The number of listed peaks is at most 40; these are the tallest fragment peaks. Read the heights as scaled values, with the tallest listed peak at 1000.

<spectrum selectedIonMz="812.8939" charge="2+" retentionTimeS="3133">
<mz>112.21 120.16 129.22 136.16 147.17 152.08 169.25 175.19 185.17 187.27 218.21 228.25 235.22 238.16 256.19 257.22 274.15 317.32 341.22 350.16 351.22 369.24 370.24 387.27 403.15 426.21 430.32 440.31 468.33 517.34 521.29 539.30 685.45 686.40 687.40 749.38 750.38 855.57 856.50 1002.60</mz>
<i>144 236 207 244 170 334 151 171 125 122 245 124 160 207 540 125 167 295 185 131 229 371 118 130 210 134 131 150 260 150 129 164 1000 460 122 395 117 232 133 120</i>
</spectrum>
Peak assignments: 147.17 = y1; 218.21 = y2; 317.32 = y3; 430.32 = y4; 517.34 = y5; 685.45 = y7; 855.57 = y9; 1002.60 = y10; 274.15 = b3; 129.22 = y1-H2O; 256.19 = b3-H2O; 403.15 = b4-H2O; 120.16 = imm(F); 686.40 = y7 iso1; 856.50 = y9 iso1
Candidate: DGTM(ox)SDFGIPASIVAK (99%)
Modified residues: oxidation on M4
Molecular formula: C70H113N17O25S
Monoisotopic mass: 1623.7814 Da
Mass error: -5.0 ppm
Backbone bonds with an ion: 9 of 15
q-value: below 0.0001
From protein: Inducible lysine decarboxylase (cadA, P0A9H4)
Position in protein: 501-516
Observed mass: 1623.773 Da

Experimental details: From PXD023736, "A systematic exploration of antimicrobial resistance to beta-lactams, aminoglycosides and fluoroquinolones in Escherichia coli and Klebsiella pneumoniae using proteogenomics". The sample was taken from Escherichia coli. Sample conditions: material: cell pellet; medium: Mueller-Hinton II broth; time: overnight culture. The proteins were cleaved with trypsin. Acquired on Orbitrap Fusion Lumos with HCD. Fragment tolerance: 0.5 m/z.